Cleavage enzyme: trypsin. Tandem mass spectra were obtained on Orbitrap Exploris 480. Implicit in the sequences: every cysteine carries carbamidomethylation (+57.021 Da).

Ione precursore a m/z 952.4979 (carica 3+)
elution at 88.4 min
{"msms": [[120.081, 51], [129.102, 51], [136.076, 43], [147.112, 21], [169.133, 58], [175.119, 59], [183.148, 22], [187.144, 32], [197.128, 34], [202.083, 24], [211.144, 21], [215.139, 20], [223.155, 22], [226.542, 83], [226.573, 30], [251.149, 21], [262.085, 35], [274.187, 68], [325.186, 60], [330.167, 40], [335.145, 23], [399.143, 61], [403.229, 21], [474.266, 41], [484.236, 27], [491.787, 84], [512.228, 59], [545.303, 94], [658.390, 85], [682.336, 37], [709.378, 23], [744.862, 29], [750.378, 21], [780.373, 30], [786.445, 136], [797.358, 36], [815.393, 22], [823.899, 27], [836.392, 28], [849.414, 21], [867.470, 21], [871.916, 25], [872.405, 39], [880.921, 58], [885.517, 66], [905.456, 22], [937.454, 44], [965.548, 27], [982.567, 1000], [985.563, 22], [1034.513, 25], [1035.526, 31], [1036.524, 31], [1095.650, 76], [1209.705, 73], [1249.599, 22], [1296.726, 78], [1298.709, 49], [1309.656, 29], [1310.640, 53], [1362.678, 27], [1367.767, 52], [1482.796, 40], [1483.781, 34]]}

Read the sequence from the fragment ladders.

Given a precursor m/z of 952.4979 and a charge of 3+, the neutral mass equals 2854.472 Da.

The y ions, taken from the C-terminus, build up from water plus a proton (19.018):
y1 175.119: +156.101 = R
y2 274.187: +99.068 = V
y3 403.229: +129.042 = E
y4 474.266: +71.037 = A
y5 545.303: +71.037 = A
y6 658.390: +113.087 = L/I
y7 786.445: +128.055 = Q
y8 885.517: +99.072 = V
y9 982.567: +97.050 = P
y10 1095.650: +113.083 = L/I
y11 1209.705: +114.055 = N
y12 1296.726: +87.021 = S
y13 1367.767: +71.041 = A
y14 1482.796: +115.029 = D
The gap from the last y ion to the whole peptide (MH+) is 1372.68, which corresponds to an unassigned stretch

b series (read from the N-terminus; start 1.007, a proton):
b2 262.085: +261.078 = a gap that fits C(+57.02) + T, or M(+15.99) + N (order open)
b3 399.143: +137.058 = H
b4 512.228: +113.085 = L/I
b6 682.336: +170.108 = a gap that fits A + V, or G + L/I (order open)
b7 797.358: +115.022 = D

Joining the ladders at b 797.358 and y 1482.796: 576.33 = an unassigned stretch

From these steps alone: (261.078 Da)HL(170.108 Da)D(576.33 Da)DASNLPVQLAAEVR. I and L are not distinguished.

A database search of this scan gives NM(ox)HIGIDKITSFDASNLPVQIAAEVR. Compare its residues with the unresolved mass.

261.078 = NM(ox) (calculated 261.078)
170.108 = GI (calculated 170.106)
576.33 = KITSF (calculated 576.327)
Its calculated mass is 2854.465 Da, and the precursor gives 2854.472.

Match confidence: 0.99
Matched peaks:
120.081,imm(F)
169.133,int PV-CO
175.119,y1
183.148,int LP-CO
187.144,int IT-CO
197.128,int PV
202.083,int SN
211.144,int LP
215.139,int IT
223.155,int HI-CO
251.149,int HI
262.085,b2
274.187,y2
325.186,int NLP
335.145,b3-CH4SO
399.143,b3
403.229,y3
474.266,y4
484.236,a4
491.787,y9++
512.228,b4
545.303,y5
658.390,y6
682.336,b6
744.862,b13++
780.373,b14++
786.445,y7
797.358,b7
815.393,b15-NH3++
823.899,b15++
871.916,b16-H2O++
872.405,b16-NH3++
880.921,b16++
885.517,y8
937.454,b17++
965.548,y9-NH3
982.567,y9
1035.526,b19++
1095.650,y10
1209.705,y11
1296.726,y12
1367.767,y13
1482.796,y14